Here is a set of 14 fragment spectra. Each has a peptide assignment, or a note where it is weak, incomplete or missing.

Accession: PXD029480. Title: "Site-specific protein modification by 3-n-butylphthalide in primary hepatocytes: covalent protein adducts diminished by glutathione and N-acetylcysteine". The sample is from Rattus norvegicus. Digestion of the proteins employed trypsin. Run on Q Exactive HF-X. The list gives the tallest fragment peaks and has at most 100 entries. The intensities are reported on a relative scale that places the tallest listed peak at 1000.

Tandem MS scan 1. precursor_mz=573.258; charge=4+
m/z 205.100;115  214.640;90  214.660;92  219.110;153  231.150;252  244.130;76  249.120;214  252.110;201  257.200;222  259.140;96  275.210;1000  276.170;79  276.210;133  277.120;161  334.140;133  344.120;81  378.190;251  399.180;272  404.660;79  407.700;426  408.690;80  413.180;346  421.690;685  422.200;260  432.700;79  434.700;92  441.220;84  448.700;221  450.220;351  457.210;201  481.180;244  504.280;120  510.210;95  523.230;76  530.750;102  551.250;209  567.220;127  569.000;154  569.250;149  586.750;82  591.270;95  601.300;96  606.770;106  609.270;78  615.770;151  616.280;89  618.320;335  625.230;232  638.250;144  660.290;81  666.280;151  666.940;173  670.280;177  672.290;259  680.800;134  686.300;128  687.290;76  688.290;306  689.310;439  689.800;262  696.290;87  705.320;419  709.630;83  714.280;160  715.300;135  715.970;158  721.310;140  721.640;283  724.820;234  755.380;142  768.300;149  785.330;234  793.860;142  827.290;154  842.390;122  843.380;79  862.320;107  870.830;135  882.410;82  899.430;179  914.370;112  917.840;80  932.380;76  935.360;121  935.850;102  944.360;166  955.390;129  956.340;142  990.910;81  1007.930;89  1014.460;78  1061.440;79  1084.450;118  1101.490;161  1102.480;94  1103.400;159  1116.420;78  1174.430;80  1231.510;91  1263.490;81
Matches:
1. KFGEENHAFESDGSHNNDKK - 99%
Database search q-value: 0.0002
Identified fragments: 275.210 y2, 504.280 y4, 618.320 y5, 755.380 y6, 378.190 y6^2, 899.430 y8, 450.220 y8^2, 1014.460 y9, 1101.490 y10, 551.250 y10^2, 615.770 y11^2, 689.310 y12^2, 1007.930 y18^2, 672.290 y18^3, 721.310 y19^3, 276.170 b2, 591.270 b5, 705.320 b6, 842.390 b7, 421.690 b7^2, 457.210 b8^2, 530.750 b9^2, 696.290 b12^2, 724.820 b13^2, 715.300 b19^3, 244.130 y4-17^2, 601.300 y5-17, 882.410 y8-17, 441.220 y8-18^2, 1084.450 y10-17, 606.770 y11-18^2, 680.800 y12-17^2, 259.140 b2-17, 688.290 b6-17, 413.180 b7-17^2, 448.700 b8-17^2, 586.750 b10-17^2, 687.290 b12-18^2, 569.000 parent-17^4, 252.110 int. NH, 277.120 int. FE, 334.140 int. FGE, 344.120 int. NND, 481.180 int. HNND, 569.250 parent-17^4 isotope, 721.640 y19^3 isotope

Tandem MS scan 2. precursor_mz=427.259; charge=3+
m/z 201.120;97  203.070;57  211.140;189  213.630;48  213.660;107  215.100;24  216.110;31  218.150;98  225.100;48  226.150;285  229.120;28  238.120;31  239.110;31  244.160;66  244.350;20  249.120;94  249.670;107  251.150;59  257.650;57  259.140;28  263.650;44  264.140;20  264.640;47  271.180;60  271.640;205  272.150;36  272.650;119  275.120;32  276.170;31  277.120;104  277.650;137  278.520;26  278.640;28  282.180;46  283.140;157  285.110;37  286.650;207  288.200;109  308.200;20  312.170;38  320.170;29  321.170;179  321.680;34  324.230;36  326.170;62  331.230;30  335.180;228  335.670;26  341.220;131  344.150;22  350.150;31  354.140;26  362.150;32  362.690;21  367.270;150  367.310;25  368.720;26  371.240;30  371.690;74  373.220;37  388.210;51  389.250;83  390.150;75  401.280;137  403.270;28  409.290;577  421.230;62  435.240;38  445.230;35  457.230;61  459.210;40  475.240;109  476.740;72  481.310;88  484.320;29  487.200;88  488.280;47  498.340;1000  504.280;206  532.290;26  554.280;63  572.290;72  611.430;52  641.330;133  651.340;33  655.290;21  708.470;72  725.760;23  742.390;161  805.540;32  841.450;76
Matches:
1. IHHSPPLPILR - 99%
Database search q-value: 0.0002 | Species: Rattus norvegicus
Identified fragments: 288.200 y2, 401.280 y3, 498.340 y4, 249.670 y4^2, 611.430 y5, 708.470 y6, 805.540 y7, 403.270 y7^2, 251.150 b2, 388.210 b3, 475.240 b4, 238.120 b4^2, 572.290 b5, 286.650 b5^2, 335.180 b6^2, 271.180 y2-17, 481.310 y4-17, 457.230 b4-18, 229.120 b4-18^2, 554.280 b5-18, 277.650 b5-18^2, 651.340 b6-18, 326.170 b6-18^2, 324.230 int. LPI, 459.210 int. HHSP

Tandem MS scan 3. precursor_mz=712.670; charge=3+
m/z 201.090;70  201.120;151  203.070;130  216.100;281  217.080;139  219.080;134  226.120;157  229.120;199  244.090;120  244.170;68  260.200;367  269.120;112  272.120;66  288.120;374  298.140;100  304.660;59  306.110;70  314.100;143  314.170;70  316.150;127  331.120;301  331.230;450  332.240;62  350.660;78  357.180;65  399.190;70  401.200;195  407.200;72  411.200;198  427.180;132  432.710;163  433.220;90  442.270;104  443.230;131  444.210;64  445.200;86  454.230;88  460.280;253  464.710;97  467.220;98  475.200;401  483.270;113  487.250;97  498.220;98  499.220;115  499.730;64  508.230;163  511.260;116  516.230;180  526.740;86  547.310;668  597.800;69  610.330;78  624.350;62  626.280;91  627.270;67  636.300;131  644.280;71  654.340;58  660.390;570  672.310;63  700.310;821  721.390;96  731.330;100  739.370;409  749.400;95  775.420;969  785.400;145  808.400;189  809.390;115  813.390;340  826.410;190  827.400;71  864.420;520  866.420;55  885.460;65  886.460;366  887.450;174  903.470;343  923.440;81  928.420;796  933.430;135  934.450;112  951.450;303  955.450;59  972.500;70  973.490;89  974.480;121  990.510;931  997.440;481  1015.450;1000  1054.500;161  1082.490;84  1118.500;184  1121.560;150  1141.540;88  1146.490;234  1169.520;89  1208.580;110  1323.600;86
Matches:
1. [+42.0106]-M[+15.9949]ERPQLDSMSQDLSEALK - 99%
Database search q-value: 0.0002 | Species: Rattus norvegicus
Identified fragments: 260.200 y2, 331.230 y3, 460.280 y4, 547.310 y5, 660.390 y6, 775.420 y7, 903.470 y8, 990.510 y9, 1121.560 y10, 1208.580 y11, 1323.600 y12, 475.200 b3, 700.310 b5, 350.660 b5^2, 813.390 b6, 407.200 b6^2, 928.420 b7, 464.710 b7^2, 1015.450 b8, 508.230 b8^2, 1146.490 b9, 442.270 y4-18, 885.460 y8-18, 886.460 y8-17, 443.230 y8-18^2, 972.500 y9-18, 973.490 y9-17, 487.250 y9-17^2, 411.200 b3-64, 864.420 b7-64, 951.450 b8-64, 997.440 b8-18, 499.220 b8-18^2, 1082.490 b9-64, 1169.520 b10-64, 672.310 a5, 785.400 a6, 1118.500 a9, 216.100 int. SQ, 217.080 int. SE, 219.080 int. SM, 226.120 int. PQ, 229.120 int. LD, 288.120 int. SEA, 298.140 int. LDS-18, 306.110 int. SMS, 314.170 int. EAL, 316.150 int. LDS, 357.180 int. QLD, 401.200 int. LSEA, 444.210 int. QLDS, 454.230 int. PQLD, 511.260 int. ERPQ

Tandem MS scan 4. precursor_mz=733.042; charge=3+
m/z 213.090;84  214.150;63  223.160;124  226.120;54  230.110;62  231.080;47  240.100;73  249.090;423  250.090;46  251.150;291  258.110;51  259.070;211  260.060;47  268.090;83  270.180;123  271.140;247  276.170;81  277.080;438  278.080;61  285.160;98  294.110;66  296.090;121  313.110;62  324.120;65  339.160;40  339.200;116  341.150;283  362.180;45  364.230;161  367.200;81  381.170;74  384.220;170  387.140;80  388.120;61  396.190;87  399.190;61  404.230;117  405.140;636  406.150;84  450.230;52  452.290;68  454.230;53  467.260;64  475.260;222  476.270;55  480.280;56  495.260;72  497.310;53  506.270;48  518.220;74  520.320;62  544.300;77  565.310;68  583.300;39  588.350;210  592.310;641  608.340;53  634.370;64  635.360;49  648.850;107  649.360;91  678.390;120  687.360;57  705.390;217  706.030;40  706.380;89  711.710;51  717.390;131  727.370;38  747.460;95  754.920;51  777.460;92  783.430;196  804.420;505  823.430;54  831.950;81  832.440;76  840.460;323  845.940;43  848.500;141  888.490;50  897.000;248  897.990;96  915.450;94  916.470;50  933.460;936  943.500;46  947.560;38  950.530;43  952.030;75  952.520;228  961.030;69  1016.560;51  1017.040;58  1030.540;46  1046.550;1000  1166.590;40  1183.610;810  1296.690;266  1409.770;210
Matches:
1. [+42.0106]-M[+15.9949]SQRQVLQVFEQYQKAR - 75%
Identified fragments: 1296.690 y10, 648.850 y10^2, 1409.770 y11, 705.390 y11^2, 754.920 y12^2, 897.000 y14^2, 961.030 y15^2, 277.080 b2, 405.140 b3, 888.490 y14-17^2, 952.030 y15-18^2, 952.520 y15-17^2, 213.090 b2-64, 259.070 b2-18, 341.150 b3-64, 387.140 b3-18, 388.120 b3-17, 249.090 a2, 727.370 parent-17^3

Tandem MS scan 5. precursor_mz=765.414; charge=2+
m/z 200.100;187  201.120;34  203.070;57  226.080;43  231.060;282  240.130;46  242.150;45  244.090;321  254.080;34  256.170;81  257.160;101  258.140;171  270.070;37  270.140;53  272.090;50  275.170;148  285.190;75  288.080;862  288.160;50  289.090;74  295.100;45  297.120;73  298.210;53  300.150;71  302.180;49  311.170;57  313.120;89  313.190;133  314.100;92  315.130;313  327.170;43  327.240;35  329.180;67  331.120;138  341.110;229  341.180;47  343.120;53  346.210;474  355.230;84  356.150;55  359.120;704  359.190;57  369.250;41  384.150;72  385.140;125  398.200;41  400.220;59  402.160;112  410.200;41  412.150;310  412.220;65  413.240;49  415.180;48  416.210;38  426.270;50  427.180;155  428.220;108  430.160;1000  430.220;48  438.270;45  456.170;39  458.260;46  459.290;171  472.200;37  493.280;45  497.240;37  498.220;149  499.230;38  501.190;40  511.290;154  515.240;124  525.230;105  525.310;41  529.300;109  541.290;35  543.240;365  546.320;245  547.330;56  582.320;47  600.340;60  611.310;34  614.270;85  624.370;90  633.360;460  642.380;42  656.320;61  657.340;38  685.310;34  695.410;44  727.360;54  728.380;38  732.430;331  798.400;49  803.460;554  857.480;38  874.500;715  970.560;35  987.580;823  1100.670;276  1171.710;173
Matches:
1. DDGAAILAAVSSIAQK - 99%
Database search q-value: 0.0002 | Species: Rattus norvegicus
Identified fragments: 275.170 y2, 346.210 y3, 459.290 y4, 546.320 y5, 633.360 y6, 732.430 y7, 803.460 y8, 874.500 y9, 987.580 y10, 1100.670 y11, 1171.710 y12, 231.060 b2, 288.080 b3, 359.120 b4, 430.160 b5, 543.240 b6, 656.320 b7, 727.360 b8, 798.400 b9, 257.160 y2-18, 258.140 y2-17, 329.180 y3-17, 529.300 y5-17, 857.480 y9-17, 970.560 y10-17, 270.070 b3-18, 341.110 b4-18, 412.150 b5-18, 525.230 b6-18, 203.070 a2, 402.160 a5, 242.150 int. AAV, 244.090 int. DGA, 298.210 int. AIL, 315.130 int. DGAA, 359.190 int. SSIA, 369.250 int. AAIL, 400.220 int. SIAQ

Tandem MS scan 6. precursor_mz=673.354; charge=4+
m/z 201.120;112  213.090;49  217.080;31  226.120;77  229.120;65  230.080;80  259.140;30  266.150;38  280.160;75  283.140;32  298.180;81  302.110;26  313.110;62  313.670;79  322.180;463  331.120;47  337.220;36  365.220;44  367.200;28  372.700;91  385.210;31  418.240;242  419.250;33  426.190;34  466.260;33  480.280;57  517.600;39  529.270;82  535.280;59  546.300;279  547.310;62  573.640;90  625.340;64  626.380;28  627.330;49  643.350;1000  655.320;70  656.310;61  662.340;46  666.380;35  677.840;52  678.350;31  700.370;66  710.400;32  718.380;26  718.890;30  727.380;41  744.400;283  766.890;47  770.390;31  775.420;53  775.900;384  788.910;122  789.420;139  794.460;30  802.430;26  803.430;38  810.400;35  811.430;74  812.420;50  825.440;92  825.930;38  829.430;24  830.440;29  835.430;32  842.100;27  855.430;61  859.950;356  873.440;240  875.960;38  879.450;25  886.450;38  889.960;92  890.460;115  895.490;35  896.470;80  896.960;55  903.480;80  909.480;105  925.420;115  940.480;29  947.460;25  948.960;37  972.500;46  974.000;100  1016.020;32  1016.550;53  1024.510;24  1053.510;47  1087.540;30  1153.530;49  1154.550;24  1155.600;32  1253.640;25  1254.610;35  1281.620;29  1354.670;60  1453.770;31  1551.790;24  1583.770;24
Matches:
1. SSALGNLTHSVALMARHMGINVPSAR - 60%
Identified fragments: 322.180 y6^2, 812.420 y15^2, 974.000 y18^2, 643.350 b7, 744.400 b8, 1453.770 b15, 727.380 b15^2, 1024.510 b20^2, 313.670 y6-17^2, 803.430 y15-18^2, 896.470 y17-18^2, 896.960 y17-17^2, 625.340 b7-18, 718.380 b15-18^2, 1016.020 b20-17^2

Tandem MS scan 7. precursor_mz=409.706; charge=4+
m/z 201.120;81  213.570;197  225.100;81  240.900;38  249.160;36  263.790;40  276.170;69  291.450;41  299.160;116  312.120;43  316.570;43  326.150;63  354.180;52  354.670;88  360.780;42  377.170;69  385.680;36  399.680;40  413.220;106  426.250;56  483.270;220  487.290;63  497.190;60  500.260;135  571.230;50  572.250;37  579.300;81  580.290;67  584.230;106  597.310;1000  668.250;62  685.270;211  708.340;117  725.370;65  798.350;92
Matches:
1. LTSHMNNLQPSHTR - 90%
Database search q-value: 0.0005
Identified fragments: 276.170 y2, 413.220 y3, 500.260 y4, 597.310 y5, 299.160 y5^2, 725.370 y6, 798.350 b7, 399.680 b7^2, 579.300 y5-18, 580.290 y5-17, 708.340 y6-17, 354.180 y6-18^2, 354.670 y6-17^2, 225.100 int. SH, 497.190 int. HMNN

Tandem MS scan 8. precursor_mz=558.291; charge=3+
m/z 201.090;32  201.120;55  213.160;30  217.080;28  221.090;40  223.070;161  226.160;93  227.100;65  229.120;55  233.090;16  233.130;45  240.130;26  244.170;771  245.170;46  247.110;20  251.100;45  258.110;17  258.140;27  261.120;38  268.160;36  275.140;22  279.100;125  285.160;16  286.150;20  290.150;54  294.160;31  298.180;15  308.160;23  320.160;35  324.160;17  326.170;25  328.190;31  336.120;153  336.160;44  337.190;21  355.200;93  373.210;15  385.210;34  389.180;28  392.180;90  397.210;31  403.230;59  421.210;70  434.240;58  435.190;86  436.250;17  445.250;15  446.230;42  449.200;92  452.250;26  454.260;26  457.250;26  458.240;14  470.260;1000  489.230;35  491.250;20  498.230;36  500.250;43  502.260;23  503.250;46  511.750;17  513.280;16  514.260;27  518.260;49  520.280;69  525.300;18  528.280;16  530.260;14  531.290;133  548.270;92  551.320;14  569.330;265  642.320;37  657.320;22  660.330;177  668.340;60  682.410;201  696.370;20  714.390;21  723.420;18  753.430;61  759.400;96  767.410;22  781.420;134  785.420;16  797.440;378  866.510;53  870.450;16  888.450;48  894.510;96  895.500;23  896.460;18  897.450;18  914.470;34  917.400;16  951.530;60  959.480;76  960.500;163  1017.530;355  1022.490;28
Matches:
1. EKPYPVAEVEQLDR - 99%
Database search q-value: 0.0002
Identified fragments: 290.150 y2, 403.230 y3, 531.290 y4, 660.330 y5, 759.400 y6, 888.450 y7, 959.480 y8, 258.140 b2, 355.200 b3, 518.260 b4, 308.160 b5^2, 714.390 b6, 785.420 b7, 914.470 b8, 513.280 y4-18, 514.260 y4-17, 642.320 y5-18, 240.130 b2-18, 337.190 b3-18, 500.250 b4-18, 696.370 b6-18, 767.410 b7-18, 896.460 b8-18, 897.450 b8-17

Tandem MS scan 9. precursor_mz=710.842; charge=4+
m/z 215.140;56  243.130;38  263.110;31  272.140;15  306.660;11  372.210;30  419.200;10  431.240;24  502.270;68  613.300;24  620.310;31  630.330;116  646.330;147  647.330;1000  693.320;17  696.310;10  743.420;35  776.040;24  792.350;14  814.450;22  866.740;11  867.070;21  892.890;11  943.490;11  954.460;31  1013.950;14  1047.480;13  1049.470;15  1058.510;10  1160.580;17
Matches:
1. LEGQSPPHSPPKGPEEDDEAIQAQQR - 90%
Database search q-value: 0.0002
Identified fragments: 431.240 y3, 502.270 y4, 630.330 y5, 743.420 y6, 372.210 y6^2, 814.450 y7, 943.490 y8, 1058.510 y9, 954.460 y17^2, 776.040 y21^3, 866.740 y24^3, 243.130 b2, 1013.950 b19^2, 1049.470 b20^2, 613.300 y5-17, 215.140 a2, 419.200 int. SPPH, 867.070 y24^3 isotope

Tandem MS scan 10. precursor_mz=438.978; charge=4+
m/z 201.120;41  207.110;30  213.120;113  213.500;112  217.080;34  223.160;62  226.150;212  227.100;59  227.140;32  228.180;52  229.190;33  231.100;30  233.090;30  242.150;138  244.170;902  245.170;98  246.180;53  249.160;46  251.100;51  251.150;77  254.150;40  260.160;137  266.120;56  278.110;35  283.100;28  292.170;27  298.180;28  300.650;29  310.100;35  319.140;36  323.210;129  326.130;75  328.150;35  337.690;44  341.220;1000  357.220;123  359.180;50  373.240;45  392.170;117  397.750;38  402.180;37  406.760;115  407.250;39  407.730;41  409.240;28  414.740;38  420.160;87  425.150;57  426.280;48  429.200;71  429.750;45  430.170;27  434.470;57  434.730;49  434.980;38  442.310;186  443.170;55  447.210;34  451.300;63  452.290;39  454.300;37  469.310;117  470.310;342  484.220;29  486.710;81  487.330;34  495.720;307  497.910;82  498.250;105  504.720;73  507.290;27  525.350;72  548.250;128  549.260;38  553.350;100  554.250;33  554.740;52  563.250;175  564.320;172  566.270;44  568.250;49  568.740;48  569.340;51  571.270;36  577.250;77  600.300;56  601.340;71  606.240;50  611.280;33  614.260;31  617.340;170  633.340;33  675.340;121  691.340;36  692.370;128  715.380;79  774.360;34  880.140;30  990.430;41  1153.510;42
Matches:
1. EGNHKPETDYLKPPK - 90%
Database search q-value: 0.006 | Species: Rattus norvegicus
Identified fragments: 244.170 y2, 341.220 y3, 469.310 y4, 373.240 y6^2, 249.160 y6^3, 566.270 b5, 447.210 b8^2, 504.720 b9^2, 227.140 y2-17, 323.210 y3-18, 452.290 y4-17, 283.100 b3-18, 420.160 b4-18, 548.250 b5-18, 774.360 b7-18, 990.430 b9-18, 495.720 b9-18^2, 1153.510 b10-18, 577.250 b10-18^2, 434.470 parent-18^4, 434.730 parent-17^4, 328.150 int. PET, 606.240 int. PETDY, 434.980 parent-17^4 isotope

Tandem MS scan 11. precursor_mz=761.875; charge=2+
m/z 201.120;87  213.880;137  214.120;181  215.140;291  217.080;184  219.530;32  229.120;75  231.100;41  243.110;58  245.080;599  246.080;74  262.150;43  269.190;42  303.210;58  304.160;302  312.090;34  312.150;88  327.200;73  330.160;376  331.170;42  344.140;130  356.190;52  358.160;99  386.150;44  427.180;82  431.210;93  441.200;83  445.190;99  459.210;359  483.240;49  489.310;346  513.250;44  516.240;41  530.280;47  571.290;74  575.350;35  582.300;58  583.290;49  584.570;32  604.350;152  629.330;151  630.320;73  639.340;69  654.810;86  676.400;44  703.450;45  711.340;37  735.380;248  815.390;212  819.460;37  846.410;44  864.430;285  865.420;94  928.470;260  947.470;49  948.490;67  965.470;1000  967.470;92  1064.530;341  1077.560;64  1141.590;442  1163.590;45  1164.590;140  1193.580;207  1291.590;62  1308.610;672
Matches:
1. TIDEVTEMDSVKR - 99%
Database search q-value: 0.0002 | Species: Rattus norvegicus
Identified fragments: 303.210 y2, 489.310 y4, 604.350 y5, 735.380 y6, 864.430 y7, 965.470 y8, 483.240 y8^2, 1064.530 y9, 1193.580 y10, 1308.610 y11, 654.810 y11^2, 711.340 y12^2, 215.140 b2, 330.160 b3, 459.210 b4, 846.410 y7-18, 947.470 y8-18, 1291.590 y11-17, 312.150 b3-18, 441.200 b4-18, 431.210 a4, 229.120 int. ID, 358.160 int. IDE, 445.190 int. DEVT

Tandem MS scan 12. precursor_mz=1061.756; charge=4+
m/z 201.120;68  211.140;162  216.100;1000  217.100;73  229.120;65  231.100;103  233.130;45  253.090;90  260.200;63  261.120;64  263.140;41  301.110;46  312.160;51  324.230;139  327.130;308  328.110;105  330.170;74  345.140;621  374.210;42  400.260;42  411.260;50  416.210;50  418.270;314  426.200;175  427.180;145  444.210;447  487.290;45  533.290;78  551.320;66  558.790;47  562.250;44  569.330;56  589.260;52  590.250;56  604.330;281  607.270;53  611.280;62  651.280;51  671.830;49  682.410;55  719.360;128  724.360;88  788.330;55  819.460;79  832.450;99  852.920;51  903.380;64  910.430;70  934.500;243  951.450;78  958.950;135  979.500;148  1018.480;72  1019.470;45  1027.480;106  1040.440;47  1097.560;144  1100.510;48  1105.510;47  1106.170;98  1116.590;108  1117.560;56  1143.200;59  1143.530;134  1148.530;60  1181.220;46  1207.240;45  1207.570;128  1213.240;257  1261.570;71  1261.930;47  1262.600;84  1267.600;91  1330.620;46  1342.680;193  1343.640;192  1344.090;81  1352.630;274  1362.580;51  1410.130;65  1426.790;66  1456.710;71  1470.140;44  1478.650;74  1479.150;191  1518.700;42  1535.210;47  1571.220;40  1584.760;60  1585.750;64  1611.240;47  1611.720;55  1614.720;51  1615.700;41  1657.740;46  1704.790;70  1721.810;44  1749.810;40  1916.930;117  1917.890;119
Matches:
1. NTEVYPILSSALHDPQYFDHPDTFNPEHFLDADGTLK - 99%
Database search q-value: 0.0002
Identified fragments: 260.200 y2, 418.270 y4, 533.290 y5, 604.330 y6, 719.360 y7, 832.450 y8, 979.500 y9, 1116.590 y10, 558.790 y10^2, 1342.680 y12, 671.830 y12^2, 1456.710 y13, 1704.790 y15, 852.920 y15^2, 910.430 y16^2, 1916.930 y17, 958.950 y17^2, 1027.480 y18^2, 1352.630 y23^2, 1410.130 y24^2, 1478.650 y25^2, 1535.210 y26^2, 1657.740 y29^2, 1105.510 y29^3, 1143.200 y30^3, 1213.240 y32^3, 1267.600 y33^3, 1343.640 y35^3, 216.100 b2, 345.140 b3, 444.210 b4, 607.270 b5, 400.260 y4-18, 201.120 y4-17^2, 1585.750 y14-18, 1018.480 y18-18^2, 1344.090 y23-17^2, 1470.140 y25-17^2, 327.130 b3-18, 328.110 b3-17, 426.200 b4-18, 427.180 b4-17, 589.260 b5-18, 590.250 b5-17, 1261.570 b22-18^2, 229.120 int. EV, 231.100 int. TE, 263.140 int. VY, 324.230 int. PIL, 374.210 int. YPI, 411.260 int. PILS, 487.290 int. YPIL, 569.330 int. PILSSA, 651.280 int. PQYFD, 1143.530 y30^3 isotope, 1479.150 y25^2 isotope

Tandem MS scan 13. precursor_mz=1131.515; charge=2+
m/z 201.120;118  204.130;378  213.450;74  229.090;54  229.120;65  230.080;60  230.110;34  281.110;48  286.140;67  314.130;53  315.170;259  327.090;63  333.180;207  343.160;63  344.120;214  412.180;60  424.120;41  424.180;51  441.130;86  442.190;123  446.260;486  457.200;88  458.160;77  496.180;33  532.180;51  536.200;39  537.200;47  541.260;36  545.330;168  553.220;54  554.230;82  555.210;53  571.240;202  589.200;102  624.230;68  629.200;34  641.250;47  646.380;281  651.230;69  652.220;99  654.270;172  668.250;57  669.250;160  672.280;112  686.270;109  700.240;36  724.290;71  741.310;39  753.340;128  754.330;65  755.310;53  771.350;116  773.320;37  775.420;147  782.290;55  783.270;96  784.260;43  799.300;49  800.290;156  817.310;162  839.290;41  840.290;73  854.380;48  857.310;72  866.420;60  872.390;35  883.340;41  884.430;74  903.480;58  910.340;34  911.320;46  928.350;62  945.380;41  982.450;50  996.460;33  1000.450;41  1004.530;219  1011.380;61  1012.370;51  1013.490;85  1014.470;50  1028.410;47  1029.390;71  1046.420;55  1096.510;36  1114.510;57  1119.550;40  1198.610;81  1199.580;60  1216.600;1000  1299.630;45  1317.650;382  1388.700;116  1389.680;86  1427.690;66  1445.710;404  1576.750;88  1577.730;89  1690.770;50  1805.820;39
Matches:
1. DLGGNDNMGATPDTQETVLEGK - 99%
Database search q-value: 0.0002 | Species: Rattus norvegicus
Identified fragments: 333.180 y3, 446.260 y4, 545.330 y5, 646.380 y6, 775.420 y7, 903.480 y8, 1004.530 y9, 1119.550 y10, 1216.600 y11, 1317.650 y12, 1388.700 y13, 1445.710 y14, 1576.750 y15, 1690.770 y16, 1805.820 y17, 229.120 b2, 286.140 b3, 343.160 b4, 457.200 b5, 686.270 b7, 817.310 b8, 945.380 b10, 1046.420 b11, 315.170 y3-18, 1198.610 y11-18, 1199.580 y11-17, 1299.630 y12-18, 1427.690 y14-18, 554.230 b6-18, 555.210 b6-17, 669.250 b7-17, 799.300 b8-18, 800.290 b8-17, 857.310 b9-17, 928.350 b10-17, 1028.410 b11-18, 1029.390 b11-17, 201.120 a2, 344.120 int. NDN, 442.190 int. PDTQ, 672.280 int. PDTQET

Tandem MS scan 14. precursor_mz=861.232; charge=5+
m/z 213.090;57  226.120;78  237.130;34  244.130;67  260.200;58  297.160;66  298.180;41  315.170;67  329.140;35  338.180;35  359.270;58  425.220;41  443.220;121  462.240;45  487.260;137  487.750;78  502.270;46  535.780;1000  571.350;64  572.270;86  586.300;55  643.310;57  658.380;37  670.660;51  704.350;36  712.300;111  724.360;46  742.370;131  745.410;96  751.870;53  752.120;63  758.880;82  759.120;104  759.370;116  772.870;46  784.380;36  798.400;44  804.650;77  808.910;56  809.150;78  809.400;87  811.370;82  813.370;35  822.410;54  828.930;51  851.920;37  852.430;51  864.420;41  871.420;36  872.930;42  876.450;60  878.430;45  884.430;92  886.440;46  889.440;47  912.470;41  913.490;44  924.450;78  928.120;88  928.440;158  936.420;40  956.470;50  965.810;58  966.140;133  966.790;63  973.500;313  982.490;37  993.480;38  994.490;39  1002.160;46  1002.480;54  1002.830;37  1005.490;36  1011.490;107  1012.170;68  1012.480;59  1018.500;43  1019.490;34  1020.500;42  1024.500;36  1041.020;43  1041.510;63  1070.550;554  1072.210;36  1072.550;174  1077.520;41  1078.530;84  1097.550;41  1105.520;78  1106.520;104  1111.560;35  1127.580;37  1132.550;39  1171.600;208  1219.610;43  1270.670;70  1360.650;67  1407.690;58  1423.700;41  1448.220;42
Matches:
1. ADKQEAVFENLDKPGETHVIHYEMLHVTPPMSSPDVLK - 99%
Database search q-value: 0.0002 | Species: Rattus norvegicus
Identified fragments: 260.200 y2, 359.270 y3, 571.350 y5, 658.380 y6, 745.410 y7, 876.450 y8, 973.500 y9, 487.260 y9^2, 1070.550 y10, 535.780 y10^2, 1171.600 y11, 586.300 y11^2, 1270.670 y12, 1041.020 y18^2, 1097.550 y19^2, 1407.690 y25^2, 798.400 y35^5, 315.170 b3, 443.220 b4, 572.270 b5, 643.310 b6, 742.370 b7, 889.440 b8, 1018.500 b9, 1360.650 b12, 886.440 b16^2, 1005.490 b18^2, 670.660 b18^3, 1111.560 b20^2, 884.430 b23^3, 928.120 b24^3, 1448.220 b25^2, 965.810 b25^3, 1011.490 b26^3, 956.470 y9-17, 297.160 b3-18, 425.220 b4-18, 724.360 b7-18, 871.420 b8-18, 784.380 b14-18^2, 928.440 b17-17^2, 213.090 int. PD, 244.130 int. DK, 298.180 int. VTP, 966.140 b25^3 isotope